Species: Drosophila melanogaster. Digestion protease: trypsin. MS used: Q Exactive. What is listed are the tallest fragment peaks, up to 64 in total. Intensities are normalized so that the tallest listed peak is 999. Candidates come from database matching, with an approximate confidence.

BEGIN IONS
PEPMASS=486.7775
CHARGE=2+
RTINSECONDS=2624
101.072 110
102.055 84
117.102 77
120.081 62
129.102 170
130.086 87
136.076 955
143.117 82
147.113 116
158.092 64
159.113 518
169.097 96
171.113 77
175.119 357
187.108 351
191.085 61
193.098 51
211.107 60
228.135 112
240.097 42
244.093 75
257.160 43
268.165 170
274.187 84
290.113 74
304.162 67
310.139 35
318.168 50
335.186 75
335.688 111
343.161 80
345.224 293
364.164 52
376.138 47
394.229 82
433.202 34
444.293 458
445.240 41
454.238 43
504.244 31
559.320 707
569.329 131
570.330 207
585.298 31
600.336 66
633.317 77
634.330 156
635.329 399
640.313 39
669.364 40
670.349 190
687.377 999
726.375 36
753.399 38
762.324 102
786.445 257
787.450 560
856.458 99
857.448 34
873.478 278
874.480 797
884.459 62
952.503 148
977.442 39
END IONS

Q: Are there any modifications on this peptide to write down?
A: No.

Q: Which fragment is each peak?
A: 175.119 [y1 +R] | 274.187 [y2 +V] | 345.224 [y3 +A] | 444.293 [y4 +V] | 559.320 [y5 +D] | 687.377 [y6 +Q] | 786.445 [y7 +V] | 873.478 [y8 +S] | 187.108 [b2 +VS] | 158.092 [y1-NH3] | 257.160 [y2-NH3] | 669.364 [y6-H2O] | 670.349 [y6-NH3] | 335.186 [y6-H2O++] | 856.458 [y8-NH3] | 169.097 [b2-H2O] | 268.165 [b3-H2O] | 159.113 [a2] | 143.117 [internal-VA-CO] | 171.113 [internal-VA] | 228.135 [internal-VQ] | 244.093 [internal-QD] | 343.161 [internal-VQD] | 101.072 [imm. Q]

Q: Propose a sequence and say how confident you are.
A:
  VSVQDVAVR | 99%

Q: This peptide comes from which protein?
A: AT04656p (CG3942, Q8T4C2), residues 613 to 621 (shared; other genes: 1).